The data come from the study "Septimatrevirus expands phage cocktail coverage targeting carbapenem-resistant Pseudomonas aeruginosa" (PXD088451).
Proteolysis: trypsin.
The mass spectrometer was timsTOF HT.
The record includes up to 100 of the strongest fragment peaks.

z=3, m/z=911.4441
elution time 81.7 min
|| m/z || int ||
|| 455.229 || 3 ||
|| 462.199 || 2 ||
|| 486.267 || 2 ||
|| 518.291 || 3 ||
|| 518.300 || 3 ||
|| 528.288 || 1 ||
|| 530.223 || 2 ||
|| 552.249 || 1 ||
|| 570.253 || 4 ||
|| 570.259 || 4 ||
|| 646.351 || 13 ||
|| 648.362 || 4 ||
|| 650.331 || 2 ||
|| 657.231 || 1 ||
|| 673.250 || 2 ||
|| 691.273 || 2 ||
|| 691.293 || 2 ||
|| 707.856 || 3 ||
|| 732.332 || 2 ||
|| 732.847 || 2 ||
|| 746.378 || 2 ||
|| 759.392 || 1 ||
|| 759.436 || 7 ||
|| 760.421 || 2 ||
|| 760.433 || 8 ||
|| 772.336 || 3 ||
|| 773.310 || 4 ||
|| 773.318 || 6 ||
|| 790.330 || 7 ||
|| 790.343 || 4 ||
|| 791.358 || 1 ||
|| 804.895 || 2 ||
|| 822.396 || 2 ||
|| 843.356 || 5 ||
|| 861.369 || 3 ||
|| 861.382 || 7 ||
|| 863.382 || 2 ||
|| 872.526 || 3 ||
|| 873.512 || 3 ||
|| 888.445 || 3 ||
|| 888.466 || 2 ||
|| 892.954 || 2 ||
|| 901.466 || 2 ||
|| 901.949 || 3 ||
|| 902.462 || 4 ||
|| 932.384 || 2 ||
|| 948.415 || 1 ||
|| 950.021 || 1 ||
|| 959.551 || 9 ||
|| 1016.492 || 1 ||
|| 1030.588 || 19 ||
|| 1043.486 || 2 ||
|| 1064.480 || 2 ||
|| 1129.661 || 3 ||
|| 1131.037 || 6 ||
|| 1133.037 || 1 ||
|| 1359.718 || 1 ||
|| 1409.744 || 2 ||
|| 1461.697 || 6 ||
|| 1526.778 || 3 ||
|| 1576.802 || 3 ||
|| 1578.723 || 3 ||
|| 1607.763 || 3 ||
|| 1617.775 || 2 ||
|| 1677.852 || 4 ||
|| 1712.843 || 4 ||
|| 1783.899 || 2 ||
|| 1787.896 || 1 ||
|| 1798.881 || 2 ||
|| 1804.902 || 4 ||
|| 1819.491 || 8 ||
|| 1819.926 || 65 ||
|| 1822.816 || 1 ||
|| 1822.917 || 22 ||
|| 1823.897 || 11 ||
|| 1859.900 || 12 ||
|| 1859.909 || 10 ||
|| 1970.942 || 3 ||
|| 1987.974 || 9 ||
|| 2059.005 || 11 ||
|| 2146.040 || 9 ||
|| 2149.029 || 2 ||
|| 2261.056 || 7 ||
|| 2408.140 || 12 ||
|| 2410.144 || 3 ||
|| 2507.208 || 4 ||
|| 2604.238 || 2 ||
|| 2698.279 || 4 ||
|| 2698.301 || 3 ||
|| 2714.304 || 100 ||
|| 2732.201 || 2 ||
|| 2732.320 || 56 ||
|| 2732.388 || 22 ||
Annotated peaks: 528.288: y5 | 1526.778: y13 | 1712.843: y15 +AD | 1859.900: y16 +F | 1987.974: y17 +Q | 2059.005: y18 +A | 2146.040: y19 +S | 2261.056: y20 +D | 1131.037: y20++ | 2408.140: y21 +F | 2507.208: y22 +V | 2604.238: y23 +P | 1970.942: y17-NH3 | 455.229: b4-NH3 | 570.259: b5-NH3 | 2732.320: prec
Proposed peptide: QPVFDSAQFADLDLDREAWPAGQR 90%
Chemical formula: C121H178N34O39
Calculated monoisotopic mass: 2731.2990 Da
Precursor mass error: +4.2 ppm
Explained intensity: 24%
Bonds covered: 11 of 23
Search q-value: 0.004
Observed mass: 2731.310 Da